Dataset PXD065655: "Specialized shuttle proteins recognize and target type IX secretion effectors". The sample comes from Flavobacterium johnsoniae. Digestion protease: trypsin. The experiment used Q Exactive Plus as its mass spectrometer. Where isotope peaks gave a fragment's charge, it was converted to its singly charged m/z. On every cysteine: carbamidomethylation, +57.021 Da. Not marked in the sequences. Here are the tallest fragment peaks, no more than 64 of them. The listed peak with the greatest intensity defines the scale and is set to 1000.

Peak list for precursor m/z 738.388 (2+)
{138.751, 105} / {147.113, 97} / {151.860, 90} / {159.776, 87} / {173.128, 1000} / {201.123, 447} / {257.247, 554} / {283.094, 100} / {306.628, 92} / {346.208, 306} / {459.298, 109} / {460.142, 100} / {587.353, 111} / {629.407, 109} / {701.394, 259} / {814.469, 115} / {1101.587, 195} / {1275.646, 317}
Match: TVSSGETINQIAQK
Confidence in the match: 99%
Modified residues: none; Monoisotopic mass: 1474.7627 Da; Explained intensity: 71%; Bond coverage: 8 of 13; Measured neutral mass: 1474.761 Da; Termini: one end was not made by the enzyme; Residues whose order the peaks leave open: T1-V2, G5-T7, A12-Q13
Peak identities: 147.11 y1, 346.21 y3, 459.30 y4, 587.35 y5, 701.39 y6, 814.47 y7, 1101.59 y10, 1275.65 y12, 201.12 b2, 173.13 a2